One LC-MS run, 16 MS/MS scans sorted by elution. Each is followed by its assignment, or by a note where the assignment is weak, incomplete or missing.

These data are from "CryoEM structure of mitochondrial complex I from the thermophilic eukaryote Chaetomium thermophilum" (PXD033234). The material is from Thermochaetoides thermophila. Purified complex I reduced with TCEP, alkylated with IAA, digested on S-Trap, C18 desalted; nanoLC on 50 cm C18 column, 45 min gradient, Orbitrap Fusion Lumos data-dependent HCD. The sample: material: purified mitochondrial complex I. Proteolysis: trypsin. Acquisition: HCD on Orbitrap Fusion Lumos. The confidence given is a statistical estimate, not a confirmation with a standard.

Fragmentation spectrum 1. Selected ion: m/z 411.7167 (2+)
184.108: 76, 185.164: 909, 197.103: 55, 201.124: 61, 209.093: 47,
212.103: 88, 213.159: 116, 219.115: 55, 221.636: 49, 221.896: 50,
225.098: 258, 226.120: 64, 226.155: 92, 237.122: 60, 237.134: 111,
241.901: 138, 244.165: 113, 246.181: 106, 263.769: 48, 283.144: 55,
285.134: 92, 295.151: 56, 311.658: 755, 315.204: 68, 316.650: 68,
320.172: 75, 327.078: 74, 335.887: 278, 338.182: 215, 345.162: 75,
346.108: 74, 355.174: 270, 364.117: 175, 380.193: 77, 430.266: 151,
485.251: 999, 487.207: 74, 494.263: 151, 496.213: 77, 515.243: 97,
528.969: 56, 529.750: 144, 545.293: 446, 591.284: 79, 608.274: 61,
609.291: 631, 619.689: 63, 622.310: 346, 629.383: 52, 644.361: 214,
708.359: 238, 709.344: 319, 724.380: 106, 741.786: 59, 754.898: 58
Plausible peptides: unidentified
Precursor neutral mass: 821.419 Da

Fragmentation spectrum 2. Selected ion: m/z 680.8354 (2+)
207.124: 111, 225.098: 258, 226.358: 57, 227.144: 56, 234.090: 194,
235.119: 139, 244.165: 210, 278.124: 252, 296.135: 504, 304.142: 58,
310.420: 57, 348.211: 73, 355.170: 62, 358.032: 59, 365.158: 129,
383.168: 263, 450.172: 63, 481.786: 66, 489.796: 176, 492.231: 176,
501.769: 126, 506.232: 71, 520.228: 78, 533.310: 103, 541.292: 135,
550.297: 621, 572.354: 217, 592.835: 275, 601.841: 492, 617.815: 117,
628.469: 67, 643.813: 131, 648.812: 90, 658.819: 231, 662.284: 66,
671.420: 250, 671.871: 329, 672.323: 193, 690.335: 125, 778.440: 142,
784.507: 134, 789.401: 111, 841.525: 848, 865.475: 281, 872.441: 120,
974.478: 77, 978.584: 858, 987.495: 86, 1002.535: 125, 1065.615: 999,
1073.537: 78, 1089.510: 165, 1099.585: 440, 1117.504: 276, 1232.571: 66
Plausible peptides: no peptide assigned
Precursor neutral mass: 1359.656 Da

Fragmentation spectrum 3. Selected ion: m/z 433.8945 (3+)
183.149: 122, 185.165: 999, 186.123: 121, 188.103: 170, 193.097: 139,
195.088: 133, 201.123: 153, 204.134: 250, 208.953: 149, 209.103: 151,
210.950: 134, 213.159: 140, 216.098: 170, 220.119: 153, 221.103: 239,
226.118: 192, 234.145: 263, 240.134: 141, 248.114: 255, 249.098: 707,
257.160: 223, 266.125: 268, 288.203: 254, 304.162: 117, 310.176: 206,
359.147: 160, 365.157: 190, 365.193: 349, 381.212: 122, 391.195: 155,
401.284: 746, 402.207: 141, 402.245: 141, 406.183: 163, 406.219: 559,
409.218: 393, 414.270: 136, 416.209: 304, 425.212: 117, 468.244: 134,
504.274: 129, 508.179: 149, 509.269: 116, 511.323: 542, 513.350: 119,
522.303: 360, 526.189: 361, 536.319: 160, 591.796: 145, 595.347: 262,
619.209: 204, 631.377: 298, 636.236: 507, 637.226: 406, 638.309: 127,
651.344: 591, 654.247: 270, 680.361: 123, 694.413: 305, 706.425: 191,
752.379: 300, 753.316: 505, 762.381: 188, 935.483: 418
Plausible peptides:
1. VQHPSLEQFSK (moderate, 75%)
2. anything else (very low, 25%)
Precursor neutral mass: 1298.662 Da
Peak identities: 234.145 -> y2, 365.193 -> b3, 381.212 -> y3, 468.244 -> y8(2+), 509.269 -> y4, 591.796 -> y10-H2O(2+), 638.309 -> y5, 935.483 -> y8

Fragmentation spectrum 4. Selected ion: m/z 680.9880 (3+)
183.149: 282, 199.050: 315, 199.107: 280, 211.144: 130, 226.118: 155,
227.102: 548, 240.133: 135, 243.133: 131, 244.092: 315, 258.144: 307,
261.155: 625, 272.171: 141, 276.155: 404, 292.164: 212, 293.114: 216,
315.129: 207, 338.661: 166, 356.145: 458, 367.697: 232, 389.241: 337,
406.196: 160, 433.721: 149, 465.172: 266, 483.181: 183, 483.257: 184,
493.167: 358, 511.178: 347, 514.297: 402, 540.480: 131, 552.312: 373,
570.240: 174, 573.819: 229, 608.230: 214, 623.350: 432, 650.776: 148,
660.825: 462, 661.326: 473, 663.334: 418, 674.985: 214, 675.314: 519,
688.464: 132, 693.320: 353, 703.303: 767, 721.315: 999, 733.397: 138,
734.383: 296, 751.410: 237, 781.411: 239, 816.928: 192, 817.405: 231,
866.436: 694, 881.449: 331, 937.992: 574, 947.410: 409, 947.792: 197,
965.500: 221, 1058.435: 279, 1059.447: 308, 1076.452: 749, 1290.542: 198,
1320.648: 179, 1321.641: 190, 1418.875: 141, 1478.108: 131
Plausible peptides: no reliable match
Precursor neutral mass: 2039.942 Da

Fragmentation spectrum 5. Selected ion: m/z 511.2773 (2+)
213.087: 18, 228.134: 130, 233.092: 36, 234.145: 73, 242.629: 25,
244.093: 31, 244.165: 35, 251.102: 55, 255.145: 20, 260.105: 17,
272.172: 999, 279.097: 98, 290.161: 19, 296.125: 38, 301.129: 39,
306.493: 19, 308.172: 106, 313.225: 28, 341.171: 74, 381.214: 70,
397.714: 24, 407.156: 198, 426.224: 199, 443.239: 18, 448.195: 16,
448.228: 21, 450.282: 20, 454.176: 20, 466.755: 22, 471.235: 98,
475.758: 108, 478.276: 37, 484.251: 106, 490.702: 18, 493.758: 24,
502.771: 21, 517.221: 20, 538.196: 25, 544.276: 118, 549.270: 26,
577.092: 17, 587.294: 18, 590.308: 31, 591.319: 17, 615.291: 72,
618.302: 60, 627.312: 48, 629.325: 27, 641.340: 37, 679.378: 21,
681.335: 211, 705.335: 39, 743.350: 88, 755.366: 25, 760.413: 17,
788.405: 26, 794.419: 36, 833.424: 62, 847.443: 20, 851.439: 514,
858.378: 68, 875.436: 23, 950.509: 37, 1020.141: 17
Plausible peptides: no confident match
Precursor neutral mass: 1020.540 Da

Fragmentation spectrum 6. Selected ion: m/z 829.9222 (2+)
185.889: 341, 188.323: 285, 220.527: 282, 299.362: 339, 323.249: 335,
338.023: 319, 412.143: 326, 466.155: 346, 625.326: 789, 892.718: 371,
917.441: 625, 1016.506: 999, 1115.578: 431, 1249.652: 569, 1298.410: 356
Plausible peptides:
1. AIEETVVAQTEGQQR (low, 60%)
2. anything else (low, 40%)
Precursor neutral mass: 1657.830 Da
Peak identities: 625.326 -> b6-H2O, 917.441 -> y8, 1016.506 -> y9, 1115.578 -> y10

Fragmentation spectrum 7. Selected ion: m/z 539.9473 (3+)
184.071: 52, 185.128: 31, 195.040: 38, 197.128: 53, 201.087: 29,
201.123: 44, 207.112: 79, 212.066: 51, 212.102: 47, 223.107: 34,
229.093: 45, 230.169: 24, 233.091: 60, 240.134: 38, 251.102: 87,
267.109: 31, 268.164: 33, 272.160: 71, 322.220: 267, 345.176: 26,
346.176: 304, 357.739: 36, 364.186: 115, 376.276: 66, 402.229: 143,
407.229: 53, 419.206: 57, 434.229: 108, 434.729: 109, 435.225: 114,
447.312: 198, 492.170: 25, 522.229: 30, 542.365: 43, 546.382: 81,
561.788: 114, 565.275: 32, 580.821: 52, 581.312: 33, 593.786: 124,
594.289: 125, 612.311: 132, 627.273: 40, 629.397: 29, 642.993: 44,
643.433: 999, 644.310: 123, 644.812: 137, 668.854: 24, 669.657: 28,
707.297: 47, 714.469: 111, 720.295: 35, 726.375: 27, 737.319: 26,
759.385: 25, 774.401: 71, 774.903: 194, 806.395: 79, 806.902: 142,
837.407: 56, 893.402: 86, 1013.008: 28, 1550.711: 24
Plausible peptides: no reliable match
Precursor neutral mass: 1616.820 Da

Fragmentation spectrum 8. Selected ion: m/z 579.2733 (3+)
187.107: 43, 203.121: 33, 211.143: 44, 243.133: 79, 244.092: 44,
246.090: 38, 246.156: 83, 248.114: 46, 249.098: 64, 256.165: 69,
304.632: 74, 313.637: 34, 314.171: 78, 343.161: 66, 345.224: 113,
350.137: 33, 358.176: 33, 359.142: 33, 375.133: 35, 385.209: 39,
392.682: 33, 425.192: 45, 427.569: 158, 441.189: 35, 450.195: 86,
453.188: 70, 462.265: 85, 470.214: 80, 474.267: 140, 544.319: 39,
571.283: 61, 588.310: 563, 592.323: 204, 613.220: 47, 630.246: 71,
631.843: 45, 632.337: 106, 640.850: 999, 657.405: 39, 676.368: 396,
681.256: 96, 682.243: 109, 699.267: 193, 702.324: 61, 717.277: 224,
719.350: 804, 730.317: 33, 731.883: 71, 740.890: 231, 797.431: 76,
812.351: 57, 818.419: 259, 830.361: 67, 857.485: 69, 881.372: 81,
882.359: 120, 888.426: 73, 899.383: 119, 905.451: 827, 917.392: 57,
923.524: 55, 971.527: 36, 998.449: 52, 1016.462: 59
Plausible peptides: none found
Precursor neutral mass: 1734.798 Da
Seems to contain ions of: QHGFC(cam)SISVMNEVAR, 3+, precursor 578.94. Ions: 246.156 -> y2, 345.224 -> y3, 470.214 -> b4, 474.267 -> y4, 588.310 -> y5, 630.246 -> b5, 717.277 -> b6, 719.350 -> y6, 818.419 -> y7, 830.361 -> b7, 905.451 -> y8, 917.392 -> b8, 1016.462 -> b9

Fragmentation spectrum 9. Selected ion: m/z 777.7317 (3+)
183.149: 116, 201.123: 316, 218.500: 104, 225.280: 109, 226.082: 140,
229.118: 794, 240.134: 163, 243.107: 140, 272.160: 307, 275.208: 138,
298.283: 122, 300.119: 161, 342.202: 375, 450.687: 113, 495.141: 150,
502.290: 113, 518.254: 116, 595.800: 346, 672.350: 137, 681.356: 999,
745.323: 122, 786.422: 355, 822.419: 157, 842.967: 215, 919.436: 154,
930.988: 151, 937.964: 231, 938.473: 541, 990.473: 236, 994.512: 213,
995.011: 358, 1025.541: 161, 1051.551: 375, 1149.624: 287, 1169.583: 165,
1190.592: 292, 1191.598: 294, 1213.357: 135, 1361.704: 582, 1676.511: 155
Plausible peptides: no confident match
Precursor neutral mass: 2330.173 Da

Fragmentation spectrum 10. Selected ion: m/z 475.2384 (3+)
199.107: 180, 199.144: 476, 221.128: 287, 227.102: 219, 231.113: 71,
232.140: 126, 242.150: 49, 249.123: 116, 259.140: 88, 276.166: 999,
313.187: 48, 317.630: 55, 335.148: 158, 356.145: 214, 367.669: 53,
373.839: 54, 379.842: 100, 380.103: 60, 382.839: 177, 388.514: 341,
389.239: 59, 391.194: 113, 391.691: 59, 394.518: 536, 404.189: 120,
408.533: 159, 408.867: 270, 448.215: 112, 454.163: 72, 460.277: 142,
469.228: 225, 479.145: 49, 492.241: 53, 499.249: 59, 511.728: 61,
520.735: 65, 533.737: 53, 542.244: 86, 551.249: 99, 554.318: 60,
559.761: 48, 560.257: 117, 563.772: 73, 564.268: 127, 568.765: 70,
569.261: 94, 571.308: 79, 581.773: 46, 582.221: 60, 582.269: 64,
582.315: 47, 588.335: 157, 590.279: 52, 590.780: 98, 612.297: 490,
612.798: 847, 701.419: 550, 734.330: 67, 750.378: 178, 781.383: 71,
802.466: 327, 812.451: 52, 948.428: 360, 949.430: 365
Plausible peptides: none found
Precursor neutral mass: 1422.693 Da
Seems to contain ions of: FTLQALEK, 2+, precursor 475.27. Ions: 249.123 -> b2, 389.239 -> y3, 460.277 -> y4, 588.335 -> y5, 701.419 -> y6, 802.466 -> y7

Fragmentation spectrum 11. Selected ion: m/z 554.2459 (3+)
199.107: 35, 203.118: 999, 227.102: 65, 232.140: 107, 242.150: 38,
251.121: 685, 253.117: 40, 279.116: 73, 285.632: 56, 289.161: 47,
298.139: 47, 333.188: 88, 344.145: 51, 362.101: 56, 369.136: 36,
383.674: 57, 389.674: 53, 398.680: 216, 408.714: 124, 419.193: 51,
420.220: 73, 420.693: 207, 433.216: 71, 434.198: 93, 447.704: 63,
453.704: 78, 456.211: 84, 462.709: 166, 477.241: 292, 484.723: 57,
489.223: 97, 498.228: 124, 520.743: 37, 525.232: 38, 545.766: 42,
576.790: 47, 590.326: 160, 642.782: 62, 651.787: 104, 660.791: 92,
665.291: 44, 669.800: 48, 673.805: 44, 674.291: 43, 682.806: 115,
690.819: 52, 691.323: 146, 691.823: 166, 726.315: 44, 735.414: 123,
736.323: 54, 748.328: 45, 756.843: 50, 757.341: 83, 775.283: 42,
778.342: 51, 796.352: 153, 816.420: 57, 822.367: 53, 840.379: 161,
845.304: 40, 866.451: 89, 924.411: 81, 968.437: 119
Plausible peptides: no peptide assigned
Precursor neutral mass: 1659.716 Da

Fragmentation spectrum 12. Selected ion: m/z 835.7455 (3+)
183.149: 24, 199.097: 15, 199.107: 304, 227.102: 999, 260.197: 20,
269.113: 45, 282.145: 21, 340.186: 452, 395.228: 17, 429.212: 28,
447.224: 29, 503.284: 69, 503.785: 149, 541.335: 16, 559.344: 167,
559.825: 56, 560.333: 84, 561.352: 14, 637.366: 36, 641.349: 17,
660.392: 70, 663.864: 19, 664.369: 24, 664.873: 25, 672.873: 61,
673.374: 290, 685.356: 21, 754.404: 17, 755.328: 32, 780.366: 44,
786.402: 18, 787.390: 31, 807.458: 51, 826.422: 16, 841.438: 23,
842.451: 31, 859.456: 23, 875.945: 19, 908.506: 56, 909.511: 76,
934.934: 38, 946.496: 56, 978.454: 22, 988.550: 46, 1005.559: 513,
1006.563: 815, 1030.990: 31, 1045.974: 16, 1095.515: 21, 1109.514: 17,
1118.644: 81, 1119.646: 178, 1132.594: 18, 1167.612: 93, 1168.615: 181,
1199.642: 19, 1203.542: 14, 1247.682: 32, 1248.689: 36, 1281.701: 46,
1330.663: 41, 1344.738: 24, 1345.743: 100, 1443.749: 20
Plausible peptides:
1. GAPREEDC(cam)VLRFEPPDSVYLR (moderate, 70%)
2. anything else (very low, 30%)
Precursor neutral mass: 2504.215 Da
Peak identities: 637.366 -> y5, 755.328 -> b7, 780.366 -> b13(2+), 875.945 -> y14(2+), 934.934 -> b16(2+), 946.496 -> y8, 978.454 -> b17(2+), 1109.514 -> b19(2+)

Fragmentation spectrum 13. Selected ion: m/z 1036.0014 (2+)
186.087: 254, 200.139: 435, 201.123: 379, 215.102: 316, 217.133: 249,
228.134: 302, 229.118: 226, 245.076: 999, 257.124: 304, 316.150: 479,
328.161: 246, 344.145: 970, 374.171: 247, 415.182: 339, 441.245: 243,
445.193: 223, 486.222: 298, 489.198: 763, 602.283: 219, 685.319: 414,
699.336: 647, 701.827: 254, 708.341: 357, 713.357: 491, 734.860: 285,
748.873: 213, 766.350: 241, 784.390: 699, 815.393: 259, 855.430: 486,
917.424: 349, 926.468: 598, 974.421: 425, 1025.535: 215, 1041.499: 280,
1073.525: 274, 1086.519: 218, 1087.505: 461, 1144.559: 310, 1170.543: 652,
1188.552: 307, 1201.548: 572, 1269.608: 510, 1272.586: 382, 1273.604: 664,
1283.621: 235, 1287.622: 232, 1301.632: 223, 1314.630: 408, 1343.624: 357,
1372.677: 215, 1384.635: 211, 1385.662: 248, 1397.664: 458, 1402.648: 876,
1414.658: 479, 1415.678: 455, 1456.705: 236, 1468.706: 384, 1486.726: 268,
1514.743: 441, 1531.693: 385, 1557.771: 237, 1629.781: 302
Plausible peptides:
1. DVNDLRAELGIEMPPDMR (very low, 30%)
2. anything else (moderate, 70%)
Precursor neutral mass: 2069.988 Da
Peak identities: 215.102 -> b2, 713.357 -> b6, 748.873 -> y13-H2O(2+), 784.390 -> b7, 1456.705 -> b13, 1514.743 -> y13

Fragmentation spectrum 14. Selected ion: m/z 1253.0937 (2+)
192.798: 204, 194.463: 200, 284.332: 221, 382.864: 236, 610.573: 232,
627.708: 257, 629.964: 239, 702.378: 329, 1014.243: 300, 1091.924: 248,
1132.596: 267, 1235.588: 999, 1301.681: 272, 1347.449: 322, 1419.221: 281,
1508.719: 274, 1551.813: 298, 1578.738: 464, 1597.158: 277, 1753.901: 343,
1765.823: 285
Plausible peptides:
1. FESYLTSVQTNPSSFDGEELVR (low, 60%)
2. anything else (low, 40%)
Precursor neutral mass: 2504.173 Da
Peak identities: 702.378 -> y6, 1235.588 -> y11, 1578.738 -> y14

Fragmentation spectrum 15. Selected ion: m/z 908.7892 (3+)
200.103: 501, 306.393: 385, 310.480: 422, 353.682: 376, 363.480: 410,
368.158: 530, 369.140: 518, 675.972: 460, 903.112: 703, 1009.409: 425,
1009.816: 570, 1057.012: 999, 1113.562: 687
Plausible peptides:
1. QAADILSSAPAMQIRYLEAMQSMAK (low, 60%)
2. anything else (low, 40%)
Precursor neutral mass: 2723.346 Da
Peak identities: 200.103 -> b2, 368.158 -> b4-H2O, 369.140 -> b4-NH3, 903.112 -> prec-NH3(3+), 1057.012 -> y19(2+), 1113.562 -> y20(2+)

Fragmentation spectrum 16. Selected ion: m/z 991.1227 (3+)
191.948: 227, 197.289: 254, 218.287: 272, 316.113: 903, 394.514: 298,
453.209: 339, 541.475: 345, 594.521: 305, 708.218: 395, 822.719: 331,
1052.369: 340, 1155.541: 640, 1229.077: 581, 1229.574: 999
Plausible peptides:
1. AEDAQFADVFEEMLREEGISEEDLAK (low, 60%)
2. anything else (low, 40%)
Precursor neutral mass: 2970.346 Da
Peak identities: 316.113 -> b3, 1155.541 -> y20(2+), 1229.077 -> y21(2+), 1229.574 -> y21(2+) iso1